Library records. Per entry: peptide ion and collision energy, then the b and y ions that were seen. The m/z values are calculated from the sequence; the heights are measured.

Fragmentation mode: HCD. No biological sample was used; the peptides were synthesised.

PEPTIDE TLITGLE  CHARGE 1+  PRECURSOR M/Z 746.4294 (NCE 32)
x=215.139 y=999 <b2>
x=419.214 y=370 <y4>
x=328.223 y=320 <b3>
x=486.292 y=310 <b5>
x=429.271 y=220 <b4>
x=261.145 y=210 <y2>
x=148.060 y=180 <y1>

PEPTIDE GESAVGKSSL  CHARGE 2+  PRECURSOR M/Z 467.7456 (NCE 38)
x=491.282 y=999 <y5>
x=187.071 y=958 <b2>
x=590.351 y=493 <y6>
x=274.103 y=287 <b3>
x=434.261 y=260 <y4>
x=132.102 y=192 <y1>
x=219.134 y=137 <y2>
x=661.388 y=123 <y7>
x=748.420 y=96 <y8>
x=306.166 y=82 <y3>
x=315.166 y=82 <b7++>
x=345.140 y=68 <b4>
x=295.679 y=41 <y6++>
x=716.357 y=27 <b8>

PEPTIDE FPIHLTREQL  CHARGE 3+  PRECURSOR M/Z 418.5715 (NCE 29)
x=448.751 y=999 <y7++>
x=553.819 y=679 <y9++>
x=759.436 y=500 <y6>
x=646.352 y=410 <y5>
x=896.495 y=390 <y7>
x=505.293 y=180 <y8++>
x=545.304 y=180 <y4>
x=497.777 y=60 <b8++>
x=132.102 y=50 <y1>
x=495.271 y=50 <b4>
x=561.806 y=50 <b9++>
x=245.128 y=30 <b2>
x=1009.579 y=30 <y8>
x=248.139 y=20 <b4++>
x=358.213 y=20 <b3>

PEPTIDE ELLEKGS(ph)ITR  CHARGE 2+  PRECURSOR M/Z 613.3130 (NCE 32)
x=243.134 y=999 <b2>
x=175.119 y=300 <y1>
x=741.365 y=280 <y6>
x=983.492 y=280 <y8>
x=870.408 y=270 <y7>
x=492.250 y=250 <y8++>
x=356.218 y=220 <b3>
x=389.251 y=170 <y3>
x=548.792 y=160 <y9++>
x=276.167 y=120 <y2>
x=371.186 y=110 <y6++>
x=1096.576 y=60 <y9>
x=435.708 y=50 <y7++>
x=485.261 y=50 <b4>

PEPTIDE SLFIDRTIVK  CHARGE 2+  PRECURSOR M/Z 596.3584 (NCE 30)
x=496.300 y=999 <y8++>
x=991.594 y=909 <y8>
x=946.536 y=699 <b8>
x=1045.604 y=629 <b9>
x=147.113 y=619 <y1>
x=201.123 y=579 <b2>
x=844.525 y=559 <y7>
x=246.181 y=430 <y2>
x=731.441 y=380 <y6>
x=348.192 y=290 <b3>
x=833.452 y=260 <b7>
x=616.414 y=250 <y5>
x=552.842 y=180 <y9++>
x=422.766 y=70 <y7++>
x=417.229 y=60 <b7++>
x=359.265 y=30 <y3>
x=473.771 y=30 <b8++>
x=576.303 y=30 <b5>
x=461.276 y=20 <b4>
x=523.306 y=20 <b9++>

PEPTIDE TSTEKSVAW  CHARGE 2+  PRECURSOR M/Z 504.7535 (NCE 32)
x=205.097 y=999 <y1>
x=276.134 y=370 <y2>
x=820.420 y=300 <y7>
x=189.087 y=240 <b2>
x=804.410 y=220 <b8>
x=590.330 y=160 <y5>
x=634.304 y=130 <b6>
x=719.372 y=110 <y6>
x=733.373 y=110 <b7>
x=547.272 y=80 <b5>
x=907.452 y=70 <y8>
x=419.177 y=60 <b4>
x=290.135 y=30 <b3>

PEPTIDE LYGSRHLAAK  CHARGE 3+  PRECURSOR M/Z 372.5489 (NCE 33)
x=147.113 y=999 <y1>
x=218.150 y=859 <y2>
x=420.246 y=759 <y8++>
x=501.778 y=569 <y9++>
x=357.688 y=430 <b6++>
x=289.187 y=410 <y3>
x=714.368 y=270 <b6>
x=839.485 y=120 <y8>
x=402.271 y=100 <y4>
x=421.208 y=60 <b4>
x=539.330 y=60 <y5>
x=577.309 y=60 <b5>
x=277.155 y=50 <b2>
x=391.735 y=50 <y7++>
x=782.463 y=40 <y7>
x=270.169 y=10 <y5++>
x=695.431 y=10 <y6>

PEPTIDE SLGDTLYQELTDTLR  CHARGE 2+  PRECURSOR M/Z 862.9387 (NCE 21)
x=1138.574 y=999 <y9>
x=975.511 y=619 <y8>
x=605.325 y=380 <y5>
x=847.452 y=380 <y7>
x=762.881 y=350 <y13++>
x=587.304 y=300 <b6>
x=1251.658 y=270 <y10>
x=718.409 y=250 <y6>
x=750.367 y=210 <b7>
x=504.278 y=200 <y4>
x=1352.706 y=180 <y11>
x=1524.754 y=160 <y13>
x=373.172 y=150 <b4>
x=474.219 y=150 <b5>
x=389.251 y=120 <y3>
x=1120.552 y=120 <b10>
x=201.123 y=110 <b2>
x=175.119 y=100 <y1>
x=878.425 y=100 <b8>
x=1007.468 y=100 <b9>
x=1221.600 y=70 <b11>
x=819.423 y=60 <y14++>
x=1336.627 y=60 <b12>
x=288.203 y=50 <y2>
x=258.145 y=40 <b3>
x=676.856 y=40 <y11++>
x=1467.733 y=40 <y12>
x=734.370 y=30 <y12++>
x=569.791 y=20 <y9++>
x=626.333 y=20 <y10++>
x=1437.674 y=20 <b13>
x=1550.758 y=20 <b14>

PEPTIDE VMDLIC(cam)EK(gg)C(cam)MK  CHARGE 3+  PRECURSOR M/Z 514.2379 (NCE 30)
x=969.395 y=999 <y6>
x=809.364 y=300 <y5>
x=541.743 y=250 <y7++>
x=1082.479 y=250 <y7>
x=680.322 y=230 <y4>
x=485.201 y=210 <y6++>
x=438.184 y=180 <y3>
x=655.799 y=180 <y9++>
x=721.319 y=170 <y10++>
x=346.143 y=160 <b3>
x=147.113 y=120 <y1>
x=231.116 y=110 <b2>
x=598.285 y=90 <y8++>
x=459.227 y=70 <b4>
x=278.153 y=60 <y2>
x=1195.563 y=30 <y8>
x=1310.590 y=20 <y9>
x=572.311 y=10 <b5>